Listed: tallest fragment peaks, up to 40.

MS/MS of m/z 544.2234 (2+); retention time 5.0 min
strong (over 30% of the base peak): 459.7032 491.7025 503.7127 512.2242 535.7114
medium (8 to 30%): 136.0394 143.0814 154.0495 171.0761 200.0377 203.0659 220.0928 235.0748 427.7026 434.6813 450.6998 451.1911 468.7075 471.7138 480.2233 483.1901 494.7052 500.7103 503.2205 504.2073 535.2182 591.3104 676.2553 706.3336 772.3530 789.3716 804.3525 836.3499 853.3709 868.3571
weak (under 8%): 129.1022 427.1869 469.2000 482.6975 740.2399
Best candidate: SM(+15.99)M(+15.99)DKDKNS, very high
PTMs: oxidation on M2 and oxidation on M3
Chemical formula: C40H70N12O19S2
Matched intensity: 61%
Bond coverage: 6 of 8
Taxon: Akkermansia muciniphila
Residues whose order the peaks leave open: K5-K7
Fragment ions: 220.0928 (y2); 591.3104 (y5); 706.3336 (y6); 853.3709 (y7); 427.1869 (y7++); 500.7103 (y8++); 235.0748 (b2); 868.3571 (b7); 434.6813 (b7++); 491.7025 (b8++); 203.0659 (y2-NH3); 789.3716 (y7-CH4SO); 836.3499 (y7-NH3); 468.7075 (y8-CH4SO++); 171.0761 (b2-CH4SO); 804.3525 (b7-CH4SO); 482.6975 (b8-H2O++); 483.1901 (b8-NH3++); 512.2242 (precursor-CH4SO++); 535.2182 (precursor-H2O++); 535.7114 (precursor-NH3++)

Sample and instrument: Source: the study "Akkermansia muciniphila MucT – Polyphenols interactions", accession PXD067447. Origin (species): Akkermansia muciniphila ATCC BAA-835. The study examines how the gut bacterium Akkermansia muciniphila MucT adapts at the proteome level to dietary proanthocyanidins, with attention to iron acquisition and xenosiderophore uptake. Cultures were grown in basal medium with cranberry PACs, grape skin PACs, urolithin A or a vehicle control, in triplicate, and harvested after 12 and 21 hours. Sample conditions: strain: MucT (ATCC BAA-835); material: cells; medium: basal medium; treatment: vehicle control; time: 21 h. Digestion was done with trypsin. Tandem mass spectra were obtained on Orbitrap Exploris 480 by means of HCD fragmentation.